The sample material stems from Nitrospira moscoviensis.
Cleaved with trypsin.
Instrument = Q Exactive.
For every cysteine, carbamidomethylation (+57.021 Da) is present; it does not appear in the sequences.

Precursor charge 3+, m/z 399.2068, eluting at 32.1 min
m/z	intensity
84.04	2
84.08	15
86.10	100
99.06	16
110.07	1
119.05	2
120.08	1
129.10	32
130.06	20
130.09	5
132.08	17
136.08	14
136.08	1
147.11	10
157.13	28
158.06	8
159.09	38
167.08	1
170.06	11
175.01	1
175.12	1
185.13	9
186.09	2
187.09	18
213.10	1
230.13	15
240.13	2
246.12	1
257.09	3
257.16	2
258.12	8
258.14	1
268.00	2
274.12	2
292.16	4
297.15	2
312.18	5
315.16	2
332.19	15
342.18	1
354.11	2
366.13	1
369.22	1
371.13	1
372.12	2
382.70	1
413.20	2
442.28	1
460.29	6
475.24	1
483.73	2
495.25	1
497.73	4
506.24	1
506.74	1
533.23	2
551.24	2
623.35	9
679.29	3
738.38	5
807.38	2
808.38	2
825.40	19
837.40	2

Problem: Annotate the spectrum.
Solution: 84.04: immonium Q-NH3 | 84.08: immonium K-NH3 | 86.10: immonium L/I | 129.10: y1-H2O+ | 130.09: y1-NH3+ | 136.08: immonium Y | 147.11: y1+ | 157.13: a2+ | 159.09: immonium W | 185.13: b2+ | 186.09: internal GQ | 230.13: internal AW-CO | 246.12: internal WS-CO | 257.16: y2-H2O+ | 258.12: internal AW | 258.14: y2-NH3+ | 274.12: internal WS | 292.16: internal YK | 312.18: y5++ | 315.16: y3-NH3+ | 332.19: y3+ | 366.13: internal SDY | 413.20: y7++ | 442.28: y4-H2O+ | 460.29: y4+ | 497.73: y8-NH3++ | 506.24: y8++ | 506.74: y8++ M+1 | 623.35: y5+ | 738.38: y6+ | 808.38: y7-NH3+ | 825.40: y7+

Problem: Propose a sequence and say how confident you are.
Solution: LAWSDYKGQK, 99%

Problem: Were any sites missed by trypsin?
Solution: Yes: after K7 (1 in all).

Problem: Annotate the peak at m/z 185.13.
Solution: You are looking at b2+ at m/z 185.13, which corresponds to the first 2 residues (LA), charge 1+.

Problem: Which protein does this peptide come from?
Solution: Orotate phosphoribosyltransferase (Modular protein) (NITMOv2_4557, A0A0K2GJ23), residues 37 to 46.

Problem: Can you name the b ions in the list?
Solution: b2.